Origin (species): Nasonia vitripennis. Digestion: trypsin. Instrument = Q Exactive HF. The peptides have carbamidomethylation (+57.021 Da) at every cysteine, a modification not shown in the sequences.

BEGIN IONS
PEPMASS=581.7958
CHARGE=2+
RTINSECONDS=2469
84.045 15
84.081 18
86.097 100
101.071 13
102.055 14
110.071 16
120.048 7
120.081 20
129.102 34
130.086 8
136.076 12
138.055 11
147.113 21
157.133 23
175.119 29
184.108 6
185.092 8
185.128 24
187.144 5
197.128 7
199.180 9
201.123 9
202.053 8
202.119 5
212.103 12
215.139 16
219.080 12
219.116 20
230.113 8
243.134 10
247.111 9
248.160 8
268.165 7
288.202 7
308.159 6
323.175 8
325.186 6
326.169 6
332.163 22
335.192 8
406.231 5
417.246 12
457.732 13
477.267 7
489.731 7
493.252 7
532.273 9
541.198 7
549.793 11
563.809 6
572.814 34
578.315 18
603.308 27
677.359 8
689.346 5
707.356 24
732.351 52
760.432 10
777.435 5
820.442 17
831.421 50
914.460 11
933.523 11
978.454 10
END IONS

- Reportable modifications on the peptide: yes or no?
  Yes, specifically oxidation on M3.

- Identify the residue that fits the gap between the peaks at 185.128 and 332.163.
  Observed difference: 147.035. Matching residue: methionine (M) with oxidation. Residue mass: 147.035.

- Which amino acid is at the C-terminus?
  R (arginine).

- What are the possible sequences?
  {"LAM[Oxidation]VEADLER": 0.90}

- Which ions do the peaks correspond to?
  175.119 = y1, 417.246 = y3, 532.273 = y4, 603.308 = y5, 732.351 = y6, 831.421 = y7, 978.454 = y8, 489.731 = y8++, 185.128 = b2, 332.163 = b3, 914.460 = y8-CH4SO, 457.732 = y8-CH4SO++, 268.165 = b3-CH4SO, 157.133 = a2, 549.793 = p-CH4SO++, 84.045 = imm E-H2O, 86.097 = imm L/I, 102.055 = imm E
Likely interfering peptide: QTLLETAASTK, 2+, precursor 581.82. Ions: 147.113 = y1, 230.113 = b2, 248.160 = y2, 335.192 = y3, 406.231 = y4, 477.267 = y5, 578.315 = y6, 707.356 = y7, 820.442 = y8, 933.523 = y9